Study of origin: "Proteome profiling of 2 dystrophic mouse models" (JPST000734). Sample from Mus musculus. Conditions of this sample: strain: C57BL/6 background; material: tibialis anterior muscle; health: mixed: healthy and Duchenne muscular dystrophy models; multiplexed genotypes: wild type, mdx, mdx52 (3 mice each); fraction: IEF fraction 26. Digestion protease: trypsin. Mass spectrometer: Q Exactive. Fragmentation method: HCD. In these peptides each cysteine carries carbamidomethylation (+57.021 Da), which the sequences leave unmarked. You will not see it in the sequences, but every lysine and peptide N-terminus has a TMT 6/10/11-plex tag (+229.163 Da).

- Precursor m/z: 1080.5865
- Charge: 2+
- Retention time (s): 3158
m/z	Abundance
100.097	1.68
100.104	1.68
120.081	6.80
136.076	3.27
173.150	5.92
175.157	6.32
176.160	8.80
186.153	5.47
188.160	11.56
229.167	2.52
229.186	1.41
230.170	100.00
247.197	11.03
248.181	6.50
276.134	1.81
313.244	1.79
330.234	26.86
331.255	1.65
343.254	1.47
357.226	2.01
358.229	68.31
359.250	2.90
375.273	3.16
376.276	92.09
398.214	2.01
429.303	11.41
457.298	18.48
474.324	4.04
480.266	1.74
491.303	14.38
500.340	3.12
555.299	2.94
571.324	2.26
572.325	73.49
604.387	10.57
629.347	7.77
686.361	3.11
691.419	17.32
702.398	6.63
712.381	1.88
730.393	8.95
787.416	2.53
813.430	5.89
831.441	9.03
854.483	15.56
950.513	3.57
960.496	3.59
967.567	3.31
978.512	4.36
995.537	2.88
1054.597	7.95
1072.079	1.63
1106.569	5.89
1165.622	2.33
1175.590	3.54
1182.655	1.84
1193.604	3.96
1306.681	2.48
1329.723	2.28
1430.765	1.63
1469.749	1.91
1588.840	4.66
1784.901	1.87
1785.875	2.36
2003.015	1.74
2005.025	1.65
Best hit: QVDGTTFQSIYSLDK
Chance of being right: 0.99
Formula: C91[13C]8H156N20[15N]2O31 | Monoisotopic mass: 2159.1516 Da | Precursor error: +3.2 ppm | Backbone bonds with an ion: 14 of 14 | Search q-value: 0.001 | Order not fixed by the main ion series: none
Fragment matches: imm. F (120.081) | imm. Y (136.076) | intact tag (230.170) | internal-FQ (276.134) | a1 (330.234) | b1 (358.229) | y1-NH3 (359.250) | y1 (376.276) | a2 (429.303) | b2 (457.298) | y2 (491.303) | b3-NH3 (555.299) | b3 (572.325) | y3 (604.387) | b4 (629.347) | y4 (691.419) | a5 (702.398) | b5-H2O (712.381) | b5 (730.393) | b6-H2O (813.430) | b6 (831.441) | y5 (854.483) | a7 (950.513) | b7-H2O (960.496) | y6 (967.567) | b7 (978.512) | y7 (1054.597) | prec-NH3^2 (1072.079) | b8 (1106.569) | y8-NH3 (1165.622) | b9-H2O (1175.590) | y8 (1182.655) | b9 (1193.604) | b10 (1306.681) | y9 (1329.723) | y10 (1430.765) | b11 (1469.749) | y12 (1588.840) | b14 (1784.901)